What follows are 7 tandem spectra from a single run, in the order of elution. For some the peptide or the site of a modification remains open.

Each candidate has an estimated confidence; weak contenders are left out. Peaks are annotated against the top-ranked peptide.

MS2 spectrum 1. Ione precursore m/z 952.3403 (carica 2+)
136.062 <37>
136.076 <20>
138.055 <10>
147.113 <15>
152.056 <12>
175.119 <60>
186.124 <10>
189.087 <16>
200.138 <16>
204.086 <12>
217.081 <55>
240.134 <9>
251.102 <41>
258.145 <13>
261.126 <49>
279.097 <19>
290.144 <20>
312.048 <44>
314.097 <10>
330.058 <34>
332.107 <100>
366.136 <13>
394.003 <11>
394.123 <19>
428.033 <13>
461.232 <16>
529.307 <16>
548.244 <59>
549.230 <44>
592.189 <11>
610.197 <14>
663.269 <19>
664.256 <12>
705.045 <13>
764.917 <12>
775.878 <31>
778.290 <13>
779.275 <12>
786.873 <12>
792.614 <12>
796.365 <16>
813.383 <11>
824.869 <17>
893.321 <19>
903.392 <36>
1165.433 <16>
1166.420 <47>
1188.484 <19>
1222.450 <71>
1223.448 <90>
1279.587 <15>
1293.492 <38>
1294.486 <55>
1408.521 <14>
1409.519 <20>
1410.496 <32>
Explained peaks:
m/z 175.119: y1
m/z 290.144: y2
m/z 548.244: y5
m/z 663.269: y6
m/z 778.290: y7
m/z 893.321: y8
m/z 1165.433: y11
m/z 1222.450: y12
m/z 1293.492: y13
m/z 1408.521: y14
m/z 217.081: b2
m/z 332.107: b3
m/z 610.197: b5
m/z 314.097: b3-H2O
m/z 592.189: b5-H2O
m/z 189.087: a2
m/z 394.123: DYD internal
m/z 136.076: immonium Y
m/z 1223.448: y12 M+1
m/z 1294.486: y13 M+1
m/z 1409.519: y14 M+1
Peptide call: SEDYDAGGSQDDDGSNDR isolated at M+1
Assignment confidence: 85%
Chemical formula: C71H103N23O39
Cleavages seen: 12 of 17

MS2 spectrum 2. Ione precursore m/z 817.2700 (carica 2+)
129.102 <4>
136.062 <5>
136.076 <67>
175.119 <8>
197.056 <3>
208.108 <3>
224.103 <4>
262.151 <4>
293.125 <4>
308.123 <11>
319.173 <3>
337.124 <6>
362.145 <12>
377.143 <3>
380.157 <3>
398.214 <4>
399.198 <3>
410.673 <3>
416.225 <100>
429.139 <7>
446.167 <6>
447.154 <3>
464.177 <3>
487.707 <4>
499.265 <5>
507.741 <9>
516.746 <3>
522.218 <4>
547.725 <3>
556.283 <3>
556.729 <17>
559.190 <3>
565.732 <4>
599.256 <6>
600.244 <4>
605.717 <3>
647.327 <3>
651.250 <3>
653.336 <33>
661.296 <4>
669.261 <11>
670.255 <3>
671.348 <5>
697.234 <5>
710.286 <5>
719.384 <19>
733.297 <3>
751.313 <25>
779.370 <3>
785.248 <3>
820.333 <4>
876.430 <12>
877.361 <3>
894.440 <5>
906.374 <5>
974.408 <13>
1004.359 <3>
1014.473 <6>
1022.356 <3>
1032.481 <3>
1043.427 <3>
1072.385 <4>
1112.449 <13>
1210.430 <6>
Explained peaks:
m/z 175.119: y1
m/z 262.151: y2
m/z 319.173: y3
m/z 416.225: y4
m/z 751.313: y7
m/z 1072.385: y10
m/z 308.123: b3
m/z 398.214: y4-H2O
m/z 399.198: y4-NH3
m/z 499.265: y5-H3PO4
m/z 556.283: y6-H3PO4
m/z 653.336: y7-H3PO4
m/z 733.297: y7-H2O
m/z 820.333: y8-H3PO4
m/z 410.673: y8-H3PO4++
m/z 877.361: y9-H3PO4
m/z 974.408: y10-H3PO4
m/z 487.707: y10-H3PO4++
m/z 377.143: b4-H3PO4
m/z 464.177: b5-H3PO4
m/z 785.248: b8-H3PO4
m/z 136.076: immonium Y
Peptide call: SGYS[+79.9663]SPGS[+79.9663]PGT[+79.9663]PGSR
Assignment confidence: 50%
Runners-up: SGYSS[+79.9663]PGS[+79.9663]PGT[+79.9663]PGSR, 50%

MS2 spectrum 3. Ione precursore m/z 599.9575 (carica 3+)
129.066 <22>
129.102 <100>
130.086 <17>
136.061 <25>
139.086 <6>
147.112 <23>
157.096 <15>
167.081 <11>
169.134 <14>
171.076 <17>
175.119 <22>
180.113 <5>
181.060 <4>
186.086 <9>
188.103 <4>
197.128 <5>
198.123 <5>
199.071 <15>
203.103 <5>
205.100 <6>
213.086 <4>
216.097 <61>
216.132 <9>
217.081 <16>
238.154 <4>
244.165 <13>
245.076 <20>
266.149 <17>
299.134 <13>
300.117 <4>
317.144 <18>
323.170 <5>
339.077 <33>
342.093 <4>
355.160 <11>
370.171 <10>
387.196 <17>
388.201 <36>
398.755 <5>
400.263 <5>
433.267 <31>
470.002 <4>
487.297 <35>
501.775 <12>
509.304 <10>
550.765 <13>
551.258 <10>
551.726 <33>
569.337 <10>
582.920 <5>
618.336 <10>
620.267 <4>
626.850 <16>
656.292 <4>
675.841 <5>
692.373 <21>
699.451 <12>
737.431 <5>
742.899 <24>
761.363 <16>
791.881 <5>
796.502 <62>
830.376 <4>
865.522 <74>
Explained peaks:
m/z 147.112: y1
m/z 244.165: y2
m/z 400.263: y3
m/z 487.297: y4
m/z 699.451: y6
m/z 796.502: y7
m/z 398.755: y7++
m/z 675.841: y12++
m/z 791.881: y14++
m/z 216.097: b2
m/z 317.144: b3
m/z 656.292: b12++
m/z 129.102: y1-H2O
m/z 130.086: y1-NH3
m/z 865.522: y8-H2O
m/z 433.267: y8-H2O++
m/z 569.337: y11-H3PO4++
m/z 626.850: y12-H3PO4++
m/z 692.373: y13-H3PO4++
m/z 742.899: y14-H3PO4++
m/z 199.071: b2-NH3
m/z 299.134: b3-H2O
m/z 300.117: b3-NH3
m/z 188.103: a2
m/z 169.134: PV-CO internal
m/z 197.128: PV internal
m/z 198.123: KS-H2O internal
m/z 216.132: KS internal
Peptide call: TNTMN[+0.9840]GS[+79.9663]KSPVISRPK
Assignment confidence: 90%
Chemical formula: C71H125N22O28PS
Error: +0.8 ppm
Cleavages seen: 9 of 15

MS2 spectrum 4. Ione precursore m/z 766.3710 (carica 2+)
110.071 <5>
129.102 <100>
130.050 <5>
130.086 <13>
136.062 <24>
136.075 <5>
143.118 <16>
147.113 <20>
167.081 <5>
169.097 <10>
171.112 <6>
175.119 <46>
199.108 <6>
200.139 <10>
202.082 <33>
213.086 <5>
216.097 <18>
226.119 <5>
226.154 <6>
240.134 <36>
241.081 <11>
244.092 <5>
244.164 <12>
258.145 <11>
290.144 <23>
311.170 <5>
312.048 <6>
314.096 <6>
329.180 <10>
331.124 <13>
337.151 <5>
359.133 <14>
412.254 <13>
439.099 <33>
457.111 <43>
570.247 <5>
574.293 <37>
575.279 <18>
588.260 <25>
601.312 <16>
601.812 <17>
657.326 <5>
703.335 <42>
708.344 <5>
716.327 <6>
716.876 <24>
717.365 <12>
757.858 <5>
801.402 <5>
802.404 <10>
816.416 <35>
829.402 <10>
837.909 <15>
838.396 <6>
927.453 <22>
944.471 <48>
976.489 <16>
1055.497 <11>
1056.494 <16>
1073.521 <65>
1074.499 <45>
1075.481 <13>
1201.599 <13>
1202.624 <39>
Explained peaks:
m/z 175.119: y1
m/z 290.144: y2
m/z 574.293: y5
m/z 703.335: y6
m/z 816.416: y7
m/z 944.471: y8
m/z 1073.521: y9
m/z 1201.599: y10
m/z 601.312: y10++
m/z 202.082: b2
m/z 331.124: b3
m/z 588.260: b5
m/z 716.327: b6
m/z 829.402: b7
m/z 927.453: y8-NH3
m/z 1055.497: y9-H2O
m/z 1056.494: y9-NH3
m/z 657.326: y11-NH3++
m/z 314.096: b3-NH3
m/z 570.247: b5-H2O
m/z 801.402: a7
m/z 757.858: p-NH3++
m/z 143.118: GL-CO internal
m/z 171.112: GL internal
m/z 216.097: NE-CO internal
m/z 240.134: EK-H2O internal
m/z 244.092: NE internal
m/z 258.145: EK internal
m/z 601.812: y10++ M+1
Peptide call: SNEKEQLQ[+0.9840]GLNDR
Assignment confidence: 75%
Runners-up: SNEKEQLQGLN[+0.9840]DR, 25%

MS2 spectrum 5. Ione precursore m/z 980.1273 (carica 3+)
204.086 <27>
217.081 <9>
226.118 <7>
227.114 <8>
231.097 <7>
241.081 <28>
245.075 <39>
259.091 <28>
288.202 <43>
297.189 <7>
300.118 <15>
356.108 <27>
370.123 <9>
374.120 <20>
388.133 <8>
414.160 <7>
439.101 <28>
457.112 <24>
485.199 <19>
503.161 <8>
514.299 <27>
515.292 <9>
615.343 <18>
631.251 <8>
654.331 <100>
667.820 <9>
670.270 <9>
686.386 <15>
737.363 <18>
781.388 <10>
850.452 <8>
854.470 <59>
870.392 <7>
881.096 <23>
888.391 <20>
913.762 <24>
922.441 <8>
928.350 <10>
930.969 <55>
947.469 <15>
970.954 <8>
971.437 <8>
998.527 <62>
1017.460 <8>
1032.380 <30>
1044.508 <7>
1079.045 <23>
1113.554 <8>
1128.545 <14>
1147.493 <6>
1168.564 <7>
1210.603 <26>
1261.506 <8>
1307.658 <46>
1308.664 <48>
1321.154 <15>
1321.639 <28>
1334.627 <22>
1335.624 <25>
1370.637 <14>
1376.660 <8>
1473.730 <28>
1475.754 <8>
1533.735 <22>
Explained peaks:
m/z 288.202: y2
m/z 514.299: y4
m/z 615.343: y5
m/z 686.386: y6
m/z 854.470: y8
m/z 998.527: y10
m/z 1113.554: y11
m/z 1210.603: y12
m/z 1307.658: y13
m/z 654.331: y13++
m/z 1473.730: y15-H3PO4
m/z 737.363: y15-H3PO4++
m/z 300.118: PSD internal
m/z 414.160: PSDN internal
m/z 485.199: PSDNA internal
m/z 1308.664: y13 M+1
Peptide call: AQPSDNAPAKGNKSPS[+79.9663]PPDGSPAATPEIR isolated at M+1
Assignment confidence: 80%
Runners-up: AQPSDNAPAKGNKS[+79.9663]PSPPDGSPAATPEIR isolated at M+1, 5%

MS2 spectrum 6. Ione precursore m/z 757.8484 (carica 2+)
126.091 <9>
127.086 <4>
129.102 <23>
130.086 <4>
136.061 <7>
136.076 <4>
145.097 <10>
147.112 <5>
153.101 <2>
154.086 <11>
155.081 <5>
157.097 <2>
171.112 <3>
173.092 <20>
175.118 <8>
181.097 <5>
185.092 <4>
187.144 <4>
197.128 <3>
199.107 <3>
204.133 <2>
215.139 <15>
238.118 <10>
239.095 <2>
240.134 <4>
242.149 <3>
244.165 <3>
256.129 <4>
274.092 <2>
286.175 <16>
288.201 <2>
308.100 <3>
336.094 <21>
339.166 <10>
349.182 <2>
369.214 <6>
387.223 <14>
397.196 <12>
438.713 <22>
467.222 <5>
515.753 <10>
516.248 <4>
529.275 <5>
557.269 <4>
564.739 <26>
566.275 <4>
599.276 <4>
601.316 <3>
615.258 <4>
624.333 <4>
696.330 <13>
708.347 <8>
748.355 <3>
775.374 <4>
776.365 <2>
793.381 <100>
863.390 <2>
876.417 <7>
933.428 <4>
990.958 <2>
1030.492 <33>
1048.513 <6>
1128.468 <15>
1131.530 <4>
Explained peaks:
m/z 175.118: y1
m/z 349.182: y3
m/z 599.276: y5
m/z 696.330: y6
m/z 793.381: y7
m/z 397.196: y7++
m/z 1128.468: y10
m/z 564.739: y10++
m/z 615.258: y11++
m/z 173.092: b2
m/z 286.175: b3
m/z 387.223: b4
m/z 775.374: y7-H2O
m/z 876.417: y8-H3PO4
m/z 438.713: y8-H3PO4++
m/z 467.222: y9-H3PO4++
m/z 1030.492: y10-H3PO4
m/z 515.753: y10-H3PO4++
m/z 1131.530: y11-H3PO4
m/z 566.275: y11-H3PO4++
m/z 155.081: b2-H2O
m/z 369.214: b4-H2O
m/z 624.333: b7-H3PO4
m/z 145.097: a2
m/z 157.097: PS-CO internal
m/z 171.112: TP-CO internal
m/z 181.097: TP-H2O internal
m/z 185.092: PS internal
m/z 187.144: IT-CO internal
m/z 197.128: IT-H2O internal
m/z 199.107: TP internal
m/z 215.139: IT internal
m/z 238.118: TPG-H2O internal
m/z 256.129: TPG internal
m/z 336.094: PGT[+79.9663] internal
m/z 136.076: immonium Y
Peptide call: TAITPGT[+79.9663]PPSYSSR
Assignment confidence: 99%
Chemical formula: C62H100N17O25P
Error: +0.6 ppm
Cleavages seen: 8 of 13
Termini: one end was not made by the enzyme

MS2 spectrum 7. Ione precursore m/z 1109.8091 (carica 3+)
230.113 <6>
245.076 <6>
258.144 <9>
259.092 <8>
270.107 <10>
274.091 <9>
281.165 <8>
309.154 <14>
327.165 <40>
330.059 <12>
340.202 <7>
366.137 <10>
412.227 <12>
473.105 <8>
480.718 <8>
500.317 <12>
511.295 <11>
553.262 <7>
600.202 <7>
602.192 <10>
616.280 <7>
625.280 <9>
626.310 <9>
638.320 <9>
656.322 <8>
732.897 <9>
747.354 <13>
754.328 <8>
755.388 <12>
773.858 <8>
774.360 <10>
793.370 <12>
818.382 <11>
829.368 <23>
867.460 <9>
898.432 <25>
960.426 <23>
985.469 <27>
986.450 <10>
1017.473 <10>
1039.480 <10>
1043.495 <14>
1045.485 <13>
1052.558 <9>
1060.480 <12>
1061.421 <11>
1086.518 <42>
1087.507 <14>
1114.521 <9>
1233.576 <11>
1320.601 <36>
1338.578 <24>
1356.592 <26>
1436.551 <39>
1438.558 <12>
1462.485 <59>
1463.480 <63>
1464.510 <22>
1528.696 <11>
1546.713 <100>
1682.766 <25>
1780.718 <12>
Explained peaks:
m/z 412.227: y3
m/z 511.295: y4
m/z 898.432: y8
m/z 985.469: y9
m/z 1086.518: y10
m/z 1233.576: y11
m/z 1320.601: y12
m/z 1546.713: y14
m/z 773.858: y14++
m/z 1780.718: b16
m/z 258.144: y2-NH3
m/z 1528.696: y14-H2O
m/z 829.368: y15-NH3++
m/z 1356.592: b13-H3PO4
m/z 1436.551: b13-H2O
m/z 1682.766: b16-H3PO4
m/z 309.154: PTQ-H2O internal
m/z 327.165: PTQ internal
m/z 553.262: PTQPE internal
m/z 774.360: y14++ M+1
Peptide call: T[+79.9663]NSDSALHQSTMTPTQPESFTSGSQDVHQK isolated at M+1
Assignment confidence: 30%
Runners-up: TNSDS[+79.9663]ALHQSTMTPTQPESFTSGSQDVHQK isolated at M+1, 20%; TNS[+79.9663]DSALHQSTMTPTQPESFTSGSQDVHQK isolated at M+1, 20%; TNSDSALHQS[+79.9663]TMTPTQPESFTSGSQDVHQK isolated at M+1, 5%

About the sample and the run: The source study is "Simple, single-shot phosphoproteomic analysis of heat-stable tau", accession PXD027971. Species in the dataset: Macaca mulatta and Rattus norvegicus. The sample: material: dorsolateral prefrontal cortex; time: 7 years of age; age group: young; extract: heat-stable fraction, TiO2 phosphopeptide enrichment. The protein sample was treated with trypsin for digestion. Instrument of acquisition: Q Exactive.